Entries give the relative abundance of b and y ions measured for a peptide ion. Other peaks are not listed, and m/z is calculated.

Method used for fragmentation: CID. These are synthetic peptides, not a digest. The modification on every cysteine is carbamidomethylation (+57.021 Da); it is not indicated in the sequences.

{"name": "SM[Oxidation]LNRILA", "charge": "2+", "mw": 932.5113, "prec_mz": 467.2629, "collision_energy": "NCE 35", "m_z": [422.739, 731.387, 366.197, 699.451, 203.139, 235.075, 586.367, 618.303, 348.159, 350.229, 844.471, 316.223, 472.324], "intensity": [100, 29, 15, 14, 8, 6, 5, 5, 3, 2, 2, 1, 1], "annotation": ["b7++", "b6", "b6++", "y6", "y2", "b2", "y5", "b5", "b3", "y6++", "b7", "y3", "y4"]}

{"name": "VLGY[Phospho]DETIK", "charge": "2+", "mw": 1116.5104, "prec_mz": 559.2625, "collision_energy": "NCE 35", "m_z": [905.365, 509.728, 213.160, 453.186, 848.344, 1018.449, 490.287, 605.314, 270.181, 361.245, 513.211, 628.238, 971.412], "intensity": [100, 23, 14, 4, 3, 3, 2, 2, 1, 1, 1, 1, 1], "annotation": ["y7", "y8++", "b2", "y7++", "y6", "y8", "y4", "y5", "b3", "y3", "b4", "b5", "b8"]}

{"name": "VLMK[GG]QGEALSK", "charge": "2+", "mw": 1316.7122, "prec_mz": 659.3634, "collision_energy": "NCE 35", "m_z": [553.287, 604.330, 732.389, 609.829, 586.338, 974.527, 1084.582, 1105.567, 487.767, 418.266, 714.397, 234.145, 1171.614, 347.229, 900.461, 971.498, 213.160, 547.309, 344.200, 542.795, 771.418], "intensity": [100, 28, 25, 22, 18, 18, 17, 16, 15, 12, 12, 9, 9, 8, 8, 7, 6, 4, 2, 2, 2], "annotation": ["y9++", "y6", "y7", "y10++", "b4", "y8", "b9", "y9", "y8++", "y4", "b5", "y2", "b10", "y3", "b7", "b8", "b2", "y5", "b3", "b9++", "b6"]}

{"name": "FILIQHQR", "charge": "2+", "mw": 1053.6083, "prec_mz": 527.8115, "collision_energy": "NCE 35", "m_z": [397.735, 794.463, 568.295, 681.379, 261.160, 374.244, 440.236, 303.178, 752.445, 454.277, 487.328, 880.504, 341.193, 615.386, 175.119, 284.651, 907.547], "intensity": [100, 73, 60, 53, 34, 34, 30, 18, 13, 12, 8, 6, 5, 4, 3, 2, 1], "annotation": ["y6++", "y6", "y4", "y5", "b2", "b3", "y3", "y2", "b6", "y7++", "b4", "b7", "y5++", "b5", "y1", "y4++", "y7"]}

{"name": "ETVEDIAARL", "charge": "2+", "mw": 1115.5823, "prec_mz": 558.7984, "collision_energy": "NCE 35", "m_z": [430.277, 493.251, 359.240, 658.388, 288.203, 787.431, 543.361, 886.499, 687.320, 443.753, 985.495, 459.209, 758.357, 829.394, 231.098, 330.166, 494.277, 574.235, 394.219], "intensity": [100, 76, 41, 32, 26, 25, 21, 11, 8, 7, 6, 5, 5, 5, 3, 3, 3, 3, 2], "annotation": ["y4", "b9++", "y3", "y6", "y2", "y7", "y5", "y8", "b6", "y8++", "b9", "b4", "b7", "b8", "b2", "b3", "y9++", "b5", "y7++"]}

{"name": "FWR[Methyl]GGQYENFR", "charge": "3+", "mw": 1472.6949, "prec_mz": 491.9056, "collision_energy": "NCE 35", "m_z": [485.723, 565.273, 364.672, 436.230, 728.336, 746.373, 570.781, 663.821, 455.222, 519.743, 373.690, 322.187, 334.155, 618.315, 175.119, 576.765, 504.272, 428.701, 457.212, 909.437, 561.293, 650.299, 283.140, 309.661, 252.640, 856.395, 218.619, 970.438], "intensity": [100, 85, 71, 69, 63, 36, 35, 33, 21, 18, 17, 14, 11, 11, 8, 7, 6, 5, 5, 5, 4, 4, 3, 3, 2, 2, 1, 1], "annotation": ["y8++", "y4", "y5++", "y3", "y5", "b6", "y9++", "y10++", "b7++", "b8++", "b6++", "y2", "b2", "b5", "y1", "b9++", "b3", "y6++", "y7++", "b7", "b4", "b10++", "y4++", "b5++", "b3++", "y6", "y3++", "y8"]}

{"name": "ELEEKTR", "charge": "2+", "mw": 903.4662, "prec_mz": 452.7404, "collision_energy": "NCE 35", "m_z": [388.219, 533.304, 662.347, 276.167, 404.262, 267.156, 331.677], "intensity": [100, 100, 75, 50, 50, 25, 25], "annotation": ["y6++", "y4", "y5", "y2", "y3", "y4++", "y5++"]}